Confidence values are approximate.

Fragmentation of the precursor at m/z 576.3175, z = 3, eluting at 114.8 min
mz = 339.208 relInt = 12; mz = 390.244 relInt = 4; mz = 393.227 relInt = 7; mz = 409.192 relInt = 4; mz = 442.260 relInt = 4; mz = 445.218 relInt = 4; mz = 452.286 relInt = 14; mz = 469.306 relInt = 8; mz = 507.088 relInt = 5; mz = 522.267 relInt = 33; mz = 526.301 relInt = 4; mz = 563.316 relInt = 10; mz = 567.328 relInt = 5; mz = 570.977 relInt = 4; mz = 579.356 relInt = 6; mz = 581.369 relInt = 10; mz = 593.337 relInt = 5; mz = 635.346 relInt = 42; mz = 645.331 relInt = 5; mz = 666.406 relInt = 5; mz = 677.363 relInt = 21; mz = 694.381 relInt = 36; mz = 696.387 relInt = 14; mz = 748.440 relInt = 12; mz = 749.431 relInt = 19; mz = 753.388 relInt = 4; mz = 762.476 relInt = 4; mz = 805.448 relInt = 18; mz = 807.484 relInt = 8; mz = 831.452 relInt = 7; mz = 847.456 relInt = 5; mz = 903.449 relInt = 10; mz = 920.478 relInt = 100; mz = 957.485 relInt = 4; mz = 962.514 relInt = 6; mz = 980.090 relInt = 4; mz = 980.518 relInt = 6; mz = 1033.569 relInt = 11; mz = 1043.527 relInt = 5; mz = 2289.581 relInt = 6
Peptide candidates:
  PQLLQNIN[Deamidated]GIIEAFR - confident, 99%
Modifications: deamidation on N8
Chemical formula: C78H127N21O23
Matched intensity: 68%
Backbone bonds with an ion: 9 of 14
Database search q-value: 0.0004
Protein match: Cornulin (CRNN, Q9UBG3)
Protein positions: 2-16
Protein's organism: Homo sapiens
Observed mass: 1725.931 Da
Order taken from the database: P1-L3, Q5-N6, A13-R15
Peak annotations:
mz = 339.208 relInt = 12 annotation = b3; mz = 390.244 relInt = 4 annotation = ?; mz = 393.227 relInt = 7 annotation = y3; mz = 409.192 relInt = 4 annotation = ?; mz = 442.260 relInt = 4 annotation = ?; mz = 445.218 relInt = 4 annotation = ?; mz = 452.286 relInt = 14 annotation = b4; mz = 469.306 relInt = 8 annotation = ?; mz = 507.088 relInt = 5 annotation = ?; mz = 522.267 relInt = 33 annotation = y4; mz = 526.301 relInt = 4 annotation = ?; mz = 563.316 relInt = 10 annotation = b5-NH3; mz = 567.328 relInt = 5 annotation = ?; mz = 570.977 relInt = 4 annotation = ?; mz = 579.356 relInt = 6 annotation = ?; mz = 581.369 relInt = 10 annotation = ?; mz = 593.337 relInt = 5 annotation = ?; mz = 635.346 relInt = 42 annotation = y5; mz = 645.331 relInt = 5 annotation = ?; mz = 666.406 relInt = 5 annotation = ?; mz = 677.363 relInt = 21 annotation = b6-NH3; mz = 694.381 relInt = 36 annotation = b6; mz = 696.387 relInt = 14 annotation = ?; mz = 748.440 relInt = 12 annotation = y6; mz = 749.431 relInt = 19 annotation = ?; mz = 753.388 relInt = 4 annotation = ?; mz = 762.476 relInt = 4 annotation = ?; mz = 805.448 relInt = 18 annotation = y7; mz = 807.484 relInt = 8 annotation = b7; mz = 831.452 relInt = 7 annotation = ?; mz = 847.456 relInt = 5 annotation = ?; mz = 903.449 relInt = 10 annotation = y8-NH3; mz = 920.478 relInt = 100 annotation = y8; mz = 957.485 relInt = 4 annotation = ?; mz = 962.514 relInt = 6 annotation = ?; mz = 980.090 relInt = 4 annotation = ?; mz = 980.518 relInt = 6 annotation = ?; mz = 1033.569 relInt = 11 annotation = y9; mz = 1043.527 relInt = 5 annotation = ?; mz = 2289.581 relInt = 6 annotation = ?

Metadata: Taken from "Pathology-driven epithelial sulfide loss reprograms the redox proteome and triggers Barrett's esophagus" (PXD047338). Biological source: Homo sapiens. Recorded for this sample: material: esophageal biopsy. Protease used: trypsin. Source instrument: timsTOF Pro 2.